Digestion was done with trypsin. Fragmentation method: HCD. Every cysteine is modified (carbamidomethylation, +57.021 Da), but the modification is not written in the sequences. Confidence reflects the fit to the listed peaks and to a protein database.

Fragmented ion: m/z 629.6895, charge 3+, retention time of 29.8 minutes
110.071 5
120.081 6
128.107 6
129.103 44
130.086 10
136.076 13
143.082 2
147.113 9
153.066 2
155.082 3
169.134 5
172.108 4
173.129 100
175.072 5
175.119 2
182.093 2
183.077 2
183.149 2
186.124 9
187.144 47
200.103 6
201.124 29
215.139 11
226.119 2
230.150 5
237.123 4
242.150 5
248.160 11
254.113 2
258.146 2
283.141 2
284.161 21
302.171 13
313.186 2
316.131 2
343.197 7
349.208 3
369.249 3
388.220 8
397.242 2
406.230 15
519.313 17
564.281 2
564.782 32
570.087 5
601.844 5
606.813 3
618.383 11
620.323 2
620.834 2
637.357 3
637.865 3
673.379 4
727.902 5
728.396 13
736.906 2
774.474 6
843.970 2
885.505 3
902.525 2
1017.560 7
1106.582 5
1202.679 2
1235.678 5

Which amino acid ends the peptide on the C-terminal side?
Lysine, K.

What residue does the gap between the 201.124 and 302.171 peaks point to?
The observed gap, 101.047, agrees with the residue mass of threonine (T), 101.048.

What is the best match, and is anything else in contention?
1) TVTIQAAGKDQGVVLGTTK	0.99

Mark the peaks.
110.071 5 ?
120.081 6 ?
128.107 6 ?
129.103 44 y1-H2O
130.086 10 y1-NH3
136.076 13 ?
143.082 2 int. AA
147.113 9 y1
153.066 2 ?
155.082 3 ?
169.134 5 ?
172.108 4 int. QA-CO
173.129 100 a2
175.072 5 ?
175.119 2 ?
182.093 2 ?
183.077 2 ?
183.149 2 ?
186.124 9 int. GK
187.144 47 int. TI-CO
200.103 6 int. QA
201.124 29 b2
215.139 11 int. TI
226.119 2 ?
230.150 5 y2-H2O
237.123 4 ?
242.150 5 int. IQ
248.160 11 y2
254.113 2 ?
258.146 2 ?
283.141 2 ?
284.161 21 b3-H2O
302.171 13 b3
313.186 2 int. IQA
316.131 2 ?
343.197 7 int. TIQ
349.208 3 y3
369.249 3 int. GVVL
388.220 8 y4-H2O
397.242 2 b4-H2O
406.230 15 y4
519.313 17 y5
564.281 2 ?
564.782 32 ?
570.087 5 ?
601.844 5 y12++
606.813 3 ?
618.383 11 y6
620.323 2 ?
620.834 2 ?
637.357 3 y13++
637.865 3 ?
673.379 4 ?
727.902 5 y15-H2O++
728.396 13 y15-NH3++
736.906 2 y15++
774.474 6 y8
843.970 2 y17++
885.505 3 y9-NH3
902.525 2 y9
1017.560 7 y10
1106.582 5 ?
1202.679 2 y12
1235.678 5 ?

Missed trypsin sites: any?
Missed after K9; count 1.

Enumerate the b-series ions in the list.
b2 and b3.

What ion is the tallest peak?
The m/z 173.129 peak is a2, meaning the first 2 residues (TV), charge 1+, minus CO.